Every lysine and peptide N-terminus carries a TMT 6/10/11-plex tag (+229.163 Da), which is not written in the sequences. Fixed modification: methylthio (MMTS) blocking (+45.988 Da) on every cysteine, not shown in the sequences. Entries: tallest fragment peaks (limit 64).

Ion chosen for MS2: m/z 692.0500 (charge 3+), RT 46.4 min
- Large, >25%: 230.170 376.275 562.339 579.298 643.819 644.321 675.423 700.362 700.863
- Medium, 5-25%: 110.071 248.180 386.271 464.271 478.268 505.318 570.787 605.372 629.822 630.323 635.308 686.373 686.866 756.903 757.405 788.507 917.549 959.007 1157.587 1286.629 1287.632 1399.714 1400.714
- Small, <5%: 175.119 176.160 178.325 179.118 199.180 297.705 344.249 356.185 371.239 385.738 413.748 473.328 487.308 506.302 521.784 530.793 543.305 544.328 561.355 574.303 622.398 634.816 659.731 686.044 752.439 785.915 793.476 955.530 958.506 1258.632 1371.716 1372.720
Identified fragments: 376.275 = y1, 505.318 = y2, 562.339 = y3, 675.423 = y4, 788.507 = y5, 917.549 = y6, 386.271 = b1, 622.398 = b3, 413.748 = b5++, 955.530 = b6, 478.268 = b6++, 521.784 = b7++, 1157.587 = b8, 579.298 = b8++, 1286.629 = b9, 643.819 = b9++, 1399.714 = b10, 700.362 = b10++, 756.903 = b11++, 487.308 = y2-H2O, 544.328 = y3-H2O, 506.302 = b2-NH3, 605.372 = b3-NH3, 752.439 = b4-NH3, 570.787 = b8-NH3++, 634.816 = b9-H2O++, 635.308 = b9-NH3++, 1258.632 = a9, 1371.716 = a10, 686.044 = prec-H2O+++, 686.373 = prec-NH3+++, 110.071 = Imm-H, 230.170 = intact tag, 644.321 = b9++ isotope, 700.863 = b10++ isotope, 757.405 = b11++ isotope, 1287.632 = b9 isotope, 1372.720 = a10 isotope
Possible peptides:
1. RHVFGESDELIGQ[Deamidated]K (almost certain)
Modified residues: deamidation on Q13 | Formula: C86[13C]8H150N22[15N]2O28 | Theoretical neutral mass: 2073.1260 Da | Precursor error: +1.0 ppm | Matched intensity: 82% | Backbone bonds with an ion: 11 of 13 | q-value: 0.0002 | Protein: Triosephosphate isomerase (Tpi1, P17751) | Location: 100-113 | Protein's organism: Mus musculus | Order not fixed by the main ion series: H2-V3, F4-G5

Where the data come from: Origin (species): Mus musculus. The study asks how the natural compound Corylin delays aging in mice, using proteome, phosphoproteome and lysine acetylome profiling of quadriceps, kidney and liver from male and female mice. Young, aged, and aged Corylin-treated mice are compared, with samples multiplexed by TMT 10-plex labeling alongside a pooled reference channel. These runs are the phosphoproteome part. Conditions of this sample: strain: C57BL/6J; material: quadriceps muscle; extract: TiO2 phosphopeptide enrichment (acetyl-lysine flow-through); sex: female; mixed groups: young, aged, aged + Corylin, pooled reference. The protease used was trypsin. Data were collected on Orbitrap Fusion Lumos.